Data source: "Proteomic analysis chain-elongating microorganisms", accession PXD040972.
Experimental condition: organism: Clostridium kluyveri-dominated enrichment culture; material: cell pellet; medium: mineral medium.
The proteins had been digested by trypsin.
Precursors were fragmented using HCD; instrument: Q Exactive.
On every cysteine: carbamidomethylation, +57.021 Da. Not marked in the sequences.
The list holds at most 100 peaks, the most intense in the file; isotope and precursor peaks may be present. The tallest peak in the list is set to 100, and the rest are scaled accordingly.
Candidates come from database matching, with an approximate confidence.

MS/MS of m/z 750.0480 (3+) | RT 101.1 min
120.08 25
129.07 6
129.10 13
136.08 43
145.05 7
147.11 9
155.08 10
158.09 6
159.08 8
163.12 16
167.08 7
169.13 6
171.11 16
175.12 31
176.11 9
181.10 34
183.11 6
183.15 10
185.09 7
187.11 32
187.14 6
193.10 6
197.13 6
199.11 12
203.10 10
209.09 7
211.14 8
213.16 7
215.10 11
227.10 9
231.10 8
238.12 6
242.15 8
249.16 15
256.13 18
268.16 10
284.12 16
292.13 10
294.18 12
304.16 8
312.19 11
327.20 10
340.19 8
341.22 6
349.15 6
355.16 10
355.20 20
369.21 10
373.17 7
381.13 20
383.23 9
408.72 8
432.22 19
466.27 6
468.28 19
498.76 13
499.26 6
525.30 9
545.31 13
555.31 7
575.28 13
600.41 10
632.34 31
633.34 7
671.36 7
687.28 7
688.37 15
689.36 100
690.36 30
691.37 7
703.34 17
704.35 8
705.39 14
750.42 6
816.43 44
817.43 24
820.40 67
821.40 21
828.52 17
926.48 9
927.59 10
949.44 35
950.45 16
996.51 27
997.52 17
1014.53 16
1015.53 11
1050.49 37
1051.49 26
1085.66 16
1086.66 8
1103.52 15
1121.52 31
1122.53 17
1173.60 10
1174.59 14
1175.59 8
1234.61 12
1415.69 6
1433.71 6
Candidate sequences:
- IPSAVGYQPTLATEMGSLQER | secure, 99%
Theoretical neutral mass: 2247.1205 Da
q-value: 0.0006
Measured neutral mass: 2247.122 Da
Labelled peaks:
175.12 y1
304.16 y2
432.22 y3
545.31 y4
632.34 y5
689.36 y6
820.40 y7
949.44 y8
1050.49 y9
1121.52 y10
1234.61 y11
211.14 b2
369.21 b4
468.28 b5
525.30 b6
688.37 b7
816.43 b8
1014.53 b10
158.09 y1-NH3
1103.52 y10-H2O
1415.69 y13-NH3
996.51 b10-H2O
183.15 a2
341.22 a4
159.08 internal SA
167.08 internal PS-H2O
171.11 internal AV
181.10 internal PT-H2O
185.09 internal PS
199.11 internal PT
203.10 internal TE-CO
231.10 internal TE
238.12 internal PSA-H2O
242.15 internal LQ
256.13 internal PSA
292.13 internal YQ
294.18 internal PTL-H2O
312.19 internal PTL
349.15 internal GYQ
355.20 internal PSAV
383.23 internal PTLA
575.28 internal PSAVGY
136.08 Imm-Y
633.34 y5 isotope
690.36 y6 isotope
691.37 y6 2nd isotope
817.43 b8 isotope
821.40 y7 isotope
950.45 y8 isotope
997.52 b10-H2O isotope
1051.49 y9 isotope
1122.53 y10 isotope